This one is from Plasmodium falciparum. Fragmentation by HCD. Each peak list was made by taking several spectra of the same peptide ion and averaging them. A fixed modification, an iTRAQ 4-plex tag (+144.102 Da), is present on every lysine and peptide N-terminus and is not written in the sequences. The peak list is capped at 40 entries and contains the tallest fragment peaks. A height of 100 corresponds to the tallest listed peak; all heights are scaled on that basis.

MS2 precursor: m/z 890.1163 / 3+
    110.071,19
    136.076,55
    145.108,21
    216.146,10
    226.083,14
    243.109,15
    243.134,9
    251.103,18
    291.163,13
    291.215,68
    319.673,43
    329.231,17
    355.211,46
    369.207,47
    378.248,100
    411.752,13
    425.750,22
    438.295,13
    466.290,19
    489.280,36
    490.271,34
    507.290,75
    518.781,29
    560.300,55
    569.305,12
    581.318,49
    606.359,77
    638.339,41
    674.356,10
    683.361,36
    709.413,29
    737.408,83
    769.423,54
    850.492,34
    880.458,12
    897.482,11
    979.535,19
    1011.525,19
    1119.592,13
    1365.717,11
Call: AIHDGVIEGTIDYENQYVESK (99%)
Elemental formula: C112[13C]6H182N28[15N]2O40 | Calculated monoisotopic mass: 2667.3272 Da | Bond coverage: 18 of 20
Peak annotations:
  110.071 immonium H
  136.076 immonium Y
  145.108 whole tag
  216.146 b1
  243.109 int NQ
  243.134 int IE
  291.163 b4++
  291.215 y1
  319.673 b5++
  329.231 b2
  369.207 b6++
  378.248 y2
  425.750 b7++
  438.295 a3
  466.290 b3
  489.280 y3-H2O
  490.271 b8++
  507.290 y3
  518.781 b9++
  560.300 b10-H2O++
  569.305 b10++
  581.318 b4
  606.359 y4
  638.339 b5
  674.356 b12-H2O++
  683.361 b12++
  709.413 a6
  737.408 b6
  769.423 y5
  850.492 b7
  880.458 y6-NH3
  897.482 y6
  979.535 b8
  1011.525 y7
  1119.592 b10-H2O
  1365.717 b12